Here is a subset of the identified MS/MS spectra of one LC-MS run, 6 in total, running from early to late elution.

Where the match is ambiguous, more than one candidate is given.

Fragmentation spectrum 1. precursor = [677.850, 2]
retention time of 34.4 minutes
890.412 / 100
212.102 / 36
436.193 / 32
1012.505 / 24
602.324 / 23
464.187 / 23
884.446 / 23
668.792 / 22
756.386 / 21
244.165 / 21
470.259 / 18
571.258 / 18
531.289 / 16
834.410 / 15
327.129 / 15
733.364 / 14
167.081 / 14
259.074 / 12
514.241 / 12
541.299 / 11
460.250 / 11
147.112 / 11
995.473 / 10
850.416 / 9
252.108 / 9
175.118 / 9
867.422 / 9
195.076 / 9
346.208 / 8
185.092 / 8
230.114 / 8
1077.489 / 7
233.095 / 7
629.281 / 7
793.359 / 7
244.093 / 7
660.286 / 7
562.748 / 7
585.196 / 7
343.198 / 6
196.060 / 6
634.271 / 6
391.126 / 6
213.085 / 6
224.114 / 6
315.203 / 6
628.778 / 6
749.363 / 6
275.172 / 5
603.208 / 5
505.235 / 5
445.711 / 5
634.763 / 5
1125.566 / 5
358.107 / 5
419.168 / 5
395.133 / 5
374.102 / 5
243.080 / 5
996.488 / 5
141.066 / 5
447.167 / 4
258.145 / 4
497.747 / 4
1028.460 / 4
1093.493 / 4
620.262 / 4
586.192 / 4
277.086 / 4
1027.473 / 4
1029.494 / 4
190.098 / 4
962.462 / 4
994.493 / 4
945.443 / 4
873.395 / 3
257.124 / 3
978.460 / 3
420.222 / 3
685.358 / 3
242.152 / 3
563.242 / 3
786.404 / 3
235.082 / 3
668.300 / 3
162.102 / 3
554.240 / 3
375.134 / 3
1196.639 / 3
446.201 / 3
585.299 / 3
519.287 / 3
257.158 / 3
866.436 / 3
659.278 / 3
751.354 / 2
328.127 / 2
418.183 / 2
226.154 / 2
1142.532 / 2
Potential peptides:
* GTALQQSQAPEPK, 99%
Calculated mass: 1353.6888 Da
Share of listed intensity explained: 25%
Bond coverage: 8 of 12
Fragment assignments:
141.066,b2-H2O
147.112,y1
212.102,b3-H2O
226.154,y2-H2O
230.114,b3
244.165,y2
315.203,a4
343.198,b4
470.259,y4
497.747,y9-H2O²⁺
541.299,y5
756.386,y7
866.436,y8-H2O
867.422,b9-H2O
884.446,y8
994.493,y9-H2O
995.473,y9-NH3
1012.505,y9
Apparently also in the isolation window: EM(ox)DQTMAANAQK/2 at m/z 677.29, with y2 275.172, b2 277.086, y3 346.208, y4 460.250, y5 531.289, y6 602.324, y7 733.364, y8 834.410

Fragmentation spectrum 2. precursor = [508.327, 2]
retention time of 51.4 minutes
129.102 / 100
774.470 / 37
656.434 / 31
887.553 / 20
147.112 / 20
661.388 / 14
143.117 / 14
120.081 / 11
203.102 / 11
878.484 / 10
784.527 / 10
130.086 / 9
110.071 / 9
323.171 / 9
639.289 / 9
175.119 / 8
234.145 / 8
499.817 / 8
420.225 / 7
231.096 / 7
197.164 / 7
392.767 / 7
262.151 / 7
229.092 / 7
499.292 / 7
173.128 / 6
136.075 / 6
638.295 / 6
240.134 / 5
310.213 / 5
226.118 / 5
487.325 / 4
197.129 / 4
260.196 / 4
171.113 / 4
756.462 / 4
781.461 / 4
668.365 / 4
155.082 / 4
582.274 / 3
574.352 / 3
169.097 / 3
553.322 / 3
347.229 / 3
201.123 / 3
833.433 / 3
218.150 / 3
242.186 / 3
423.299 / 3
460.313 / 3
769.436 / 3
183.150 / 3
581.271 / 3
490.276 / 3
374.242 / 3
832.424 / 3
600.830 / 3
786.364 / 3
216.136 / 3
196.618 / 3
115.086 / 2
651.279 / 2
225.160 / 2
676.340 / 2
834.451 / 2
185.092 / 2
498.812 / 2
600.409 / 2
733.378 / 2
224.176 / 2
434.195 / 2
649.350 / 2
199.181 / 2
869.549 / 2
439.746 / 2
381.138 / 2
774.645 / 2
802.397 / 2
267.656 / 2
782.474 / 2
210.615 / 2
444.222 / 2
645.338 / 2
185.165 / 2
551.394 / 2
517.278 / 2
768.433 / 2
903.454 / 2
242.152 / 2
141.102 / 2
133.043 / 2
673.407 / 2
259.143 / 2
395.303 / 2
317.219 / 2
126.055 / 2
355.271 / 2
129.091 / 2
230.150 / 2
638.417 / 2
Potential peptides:
* KLLSSLGGIK, 99%
Calculated mass: 1014.6437 Da
Share of listed intensity explained: 41%
Bond coverage: 9 of 9
Fragment assignments:
129.102,y1-H2O
130.086,y1-NH3
147.112,y1
224.176,b2-H2O
225.160,b2-NH3
242.186,b2
260.196,y2
317.219,y3
355.271,b3
374.242,y4
487.325,y5
499.817,p-NH3²⁺
574.352,y6
661.388,y7
756.462,b8
774.470,y8
869.549,b9
887.553,y9

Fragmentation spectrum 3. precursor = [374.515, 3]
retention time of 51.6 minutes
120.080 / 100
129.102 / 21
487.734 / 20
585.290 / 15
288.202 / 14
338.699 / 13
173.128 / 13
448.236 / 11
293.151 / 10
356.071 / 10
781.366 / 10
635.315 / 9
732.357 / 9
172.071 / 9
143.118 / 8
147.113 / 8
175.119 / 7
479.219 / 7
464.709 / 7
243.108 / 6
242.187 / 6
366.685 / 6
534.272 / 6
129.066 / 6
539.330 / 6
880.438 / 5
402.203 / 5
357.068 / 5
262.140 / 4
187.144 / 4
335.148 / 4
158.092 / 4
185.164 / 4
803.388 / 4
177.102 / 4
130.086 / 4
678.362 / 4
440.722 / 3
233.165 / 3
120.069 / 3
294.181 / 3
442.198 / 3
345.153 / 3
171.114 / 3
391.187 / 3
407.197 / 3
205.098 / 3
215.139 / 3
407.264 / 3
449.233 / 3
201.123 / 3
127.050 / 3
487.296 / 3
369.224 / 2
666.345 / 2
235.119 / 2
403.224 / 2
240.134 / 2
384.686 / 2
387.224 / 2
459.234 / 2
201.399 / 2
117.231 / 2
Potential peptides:
* FGNAFHLC(cam)R, 99%
Calculated mass: 1120.5236 Da
Share of listed intensity explained: 49%
Bond coverage: 8 of 8
Fragment assignments:
120.080,immonium F
158.092,y1-NH3
172.071,int. GN
175.119,y1
177.102,a2
205.098,b2
243.108,int. GNA
293.151,y4²⁺
335.148,y2
366.685,y5²⁺
402.203,y6²⁺
448.236,y3
479.219,y8-NH3²⁺
487.734,y8²⁺
585.290,y4
732.357,y5
803.388,y6

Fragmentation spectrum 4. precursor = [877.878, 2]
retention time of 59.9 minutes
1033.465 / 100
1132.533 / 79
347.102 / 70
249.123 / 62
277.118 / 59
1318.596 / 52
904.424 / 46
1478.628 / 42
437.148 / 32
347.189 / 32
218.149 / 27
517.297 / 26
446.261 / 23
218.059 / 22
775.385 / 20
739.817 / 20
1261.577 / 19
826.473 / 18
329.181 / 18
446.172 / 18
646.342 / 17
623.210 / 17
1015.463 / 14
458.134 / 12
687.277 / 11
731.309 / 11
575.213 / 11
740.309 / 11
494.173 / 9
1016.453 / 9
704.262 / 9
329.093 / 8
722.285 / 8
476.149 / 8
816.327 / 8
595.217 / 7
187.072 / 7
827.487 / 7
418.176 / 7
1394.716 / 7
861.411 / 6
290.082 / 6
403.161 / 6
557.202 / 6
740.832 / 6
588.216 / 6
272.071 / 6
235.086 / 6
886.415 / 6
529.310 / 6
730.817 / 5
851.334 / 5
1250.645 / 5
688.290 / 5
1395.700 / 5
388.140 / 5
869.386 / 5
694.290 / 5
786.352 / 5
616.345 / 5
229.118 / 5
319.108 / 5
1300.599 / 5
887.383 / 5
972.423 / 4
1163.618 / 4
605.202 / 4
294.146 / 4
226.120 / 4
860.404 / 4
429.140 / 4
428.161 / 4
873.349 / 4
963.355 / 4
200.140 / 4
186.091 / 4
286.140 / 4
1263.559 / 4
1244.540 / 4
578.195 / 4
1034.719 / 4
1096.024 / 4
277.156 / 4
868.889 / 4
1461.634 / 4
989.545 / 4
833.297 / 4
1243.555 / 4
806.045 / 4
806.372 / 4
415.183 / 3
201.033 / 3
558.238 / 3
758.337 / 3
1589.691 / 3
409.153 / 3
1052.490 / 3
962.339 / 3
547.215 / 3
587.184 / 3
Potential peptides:
* FEC(cam)GEVEEEEAVEAK, 90%
Calculated mass: 1753.7353 Da
Share of listed intensity explained: 74%
Bond coverage: 12 of 14
Fragment assignments:
187.072,int. GE
200.140,y2-H2O
218.059,int. C(cam)G
218.149,y2
229.118,int. EV
249.123,a2
272.071,int. EC(cam)-H2O
277.118,b2
286.140,int. GEV
290.082,int. EC(cam)
329.093,int. EC(cam)G-H2O
329.181,y3-H2O
347.102,int. EC(cam)G
347.189,y3
409.153,a3
415.183,int. GEVE
437.148,b3
446.172,int. C(cam)GEV
446.261,y4
494.173,b4
517.297,y5
595.217,a5
605.202,b5-H2O
623.210,b5
646.342,y6
722.285,b6
730.817,y13-H2O²⁺
731.309,y13-NH3²⁺
739.817,y13²⁺
775.385,y7
886.415,y8-H2O
904.424,y8
1015.463,y9-H2O
1033.465,y9
1132.533,y10
1243.555,y11-H2O
1244.540,y11-NH3
1261.577,y11
1318.596,y12
1478.628,y13

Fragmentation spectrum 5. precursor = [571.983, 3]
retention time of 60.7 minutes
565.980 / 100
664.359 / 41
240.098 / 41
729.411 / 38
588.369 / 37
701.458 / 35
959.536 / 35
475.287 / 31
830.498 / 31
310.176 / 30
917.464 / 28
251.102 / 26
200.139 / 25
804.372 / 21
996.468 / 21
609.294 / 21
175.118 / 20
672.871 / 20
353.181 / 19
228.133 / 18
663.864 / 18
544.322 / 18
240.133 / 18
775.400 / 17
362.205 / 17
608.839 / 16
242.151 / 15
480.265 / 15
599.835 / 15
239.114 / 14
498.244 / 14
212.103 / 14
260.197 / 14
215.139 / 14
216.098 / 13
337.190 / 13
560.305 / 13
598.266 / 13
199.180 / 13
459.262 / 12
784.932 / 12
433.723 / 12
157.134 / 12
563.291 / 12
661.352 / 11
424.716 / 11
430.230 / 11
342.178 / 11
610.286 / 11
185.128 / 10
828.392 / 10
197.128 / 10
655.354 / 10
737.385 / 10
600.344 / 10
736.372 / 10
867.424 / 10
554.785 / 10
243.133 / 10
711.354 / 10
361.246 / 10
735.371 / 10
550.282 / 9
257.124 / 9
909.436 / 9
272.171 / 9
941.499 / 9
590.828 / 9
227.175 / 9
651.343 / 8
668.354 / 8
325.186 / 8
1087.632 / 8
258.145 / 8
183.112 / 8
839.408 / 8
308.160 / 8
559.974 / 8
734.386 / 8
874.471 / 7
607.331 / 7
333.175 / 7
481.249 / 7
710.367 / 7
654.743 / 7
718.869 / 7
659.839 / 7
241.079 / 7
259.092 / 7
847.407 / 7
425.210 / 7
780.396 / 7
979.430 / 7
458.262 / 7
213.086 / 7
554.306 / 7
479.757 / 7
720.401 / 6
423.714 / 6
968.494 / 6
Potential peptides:
* QQLQEKEELINTLK, 99%
Calculated mass: 1712.9309 Da
Share of listed intensity explained: 61%
Bond coverage: 11 of 13
Fragment assignments:
197.128,int. TL-H2O
199.180,int. LI-CO
200.139,int. IN-CO
215.139,int. TL
216.098,int. NT
227.175,int. LI
228.133,int. IN
239.114,b2-H2O
240.098,b2-NH3
240.133,int. EK-H2O
242.151,int. QL
243.133,int. EL
257.124,b2
258.145,int. EK
259.092,int. EE
260.197,y2
353.181,b3-NH3
361.246,y3
433.723,b7-H2O²⁺
458.262,y4-NH3
475.287,y4
480.265,y8²⁺
498.244,b8-H2O²⁺
544.322,y9²⁺
554.785,b9-H2O²⁺
565.980,p-H2O³⁺
588.369,y5
599.835,y10-H2O²⁺
608.839,y10²⁺
609.294,b5-H2O
610.286,b5-NH3
663.864,y11-H2O²⁺
664.359,y11-NH3²⁺
668.354,b11-H2O²⁺
672.871,y11²⁺
701.458,y6
718.869,b12-H2O²⁺
720.401,y12-H2O²⁺
729.411,y12²⁺
737.385,b6-H2O
775.400,b13-H2O²⁺
784.932,y13-NH3²⁺
830.498,y7
867.424,b7-NH3
959.536,y8
996.468,b8-NH3
1087.632,y9

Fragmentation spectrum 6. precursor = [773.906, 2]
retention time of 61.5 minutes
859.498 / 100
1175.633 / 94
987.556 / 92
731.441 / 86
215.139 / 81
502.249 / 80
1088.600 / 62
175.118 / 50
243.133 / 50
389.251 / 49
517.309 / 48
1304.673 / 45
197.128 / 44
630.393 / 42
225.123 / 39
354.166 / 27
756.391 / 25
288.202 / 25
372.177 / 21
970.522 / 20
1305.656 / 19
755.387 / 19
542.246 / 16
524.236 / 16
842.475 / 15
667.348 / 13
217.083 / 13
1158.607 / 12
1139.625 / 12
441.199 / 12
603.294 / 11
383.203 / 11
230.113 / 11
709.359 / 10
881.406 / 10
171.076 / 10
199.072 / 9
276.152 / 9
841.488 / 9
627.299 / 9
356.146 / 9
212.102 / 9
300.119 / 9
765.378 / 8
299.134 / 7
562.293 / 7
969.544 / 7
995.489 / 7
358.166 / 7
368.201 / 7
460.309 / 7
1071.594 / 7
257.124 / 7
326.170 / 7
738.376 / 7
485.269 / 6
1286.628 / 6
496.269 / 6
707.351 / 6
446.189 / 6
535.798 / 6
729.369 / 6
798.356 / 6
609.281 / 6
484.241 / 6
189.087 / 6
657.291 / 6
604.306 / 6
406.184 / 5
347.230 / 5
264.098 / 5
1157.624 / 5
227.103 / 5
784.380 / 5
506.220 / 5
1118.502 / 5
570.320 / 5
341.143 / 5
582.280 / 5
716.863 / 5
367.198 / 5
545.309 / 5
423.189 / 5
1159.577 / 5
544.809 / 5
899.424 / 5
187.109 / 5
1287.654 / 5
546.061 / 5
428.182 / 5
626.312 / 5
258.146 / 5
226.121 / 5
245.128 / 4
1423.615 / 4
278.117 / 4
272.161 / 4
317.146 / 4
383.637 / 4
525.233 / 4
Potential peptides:
* ELESTQQTLQTIR, 99%
Calculated mass: 1545.7999 Da
Share of listed intensity explained: 67%
Bond coverage: 11 of 12
Fragment assignments:
171.076,int. ST-H2O
175.118,y1
189.087,int. ST
199.072,int. ES-H2O
212.102,int. TQ-H2O
215.139,a2
217.083,int. ES
225.123,b2-H2O
230.113,int. TQ
243.133,b2
257.124,int. QQ
288.202,y2
299.134,int. STQ-H2O
317.146,int. STQ
354.166,b3-H2O
372.177,b3
389.251,y3
441.199,b4-H2O
446.189,int. ESTQ
485.269,y8-H2O²⁺
517.309,y4
535.798,y9-H2O²⁺
542.246,b5-H2O
544.809,y9²⁺
545.309,y9²⁺+i
630.393,y5
731.441,y6
798.356,b7-H2O
841.488,y7-H2O
842.475,y7-NH3
859.498,y7
969.544,y8-H2O
970.522,y8-NH3
987.556,y8
1088.600,y9
1157.624,y10-H2O
1158.607,y10-NH3
1175.633,y10
1287.654,y11-NH3
1304.673,y11

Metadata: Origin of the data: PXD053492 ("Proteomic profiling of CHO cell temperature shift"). The sample comes from Cricetulus griseus. Cells were lysed in RIPA buffer with sonication, then digested with trypsin by semi-automated SP3. Peptides were separated by nano C18 reversed-phase LC with a 150 min gradient and analysed by Orbitrap DDA (top 20 HCD) in positive mode. Sample details: strain: CHO-K1 (monoclonal antibody producing); material: cells; medium: SFM-II; treatment: 37 °C (no shift). Protease used: trypsin. Recorded with HCD fragmentation (instrument: Orbitrap Eclipse).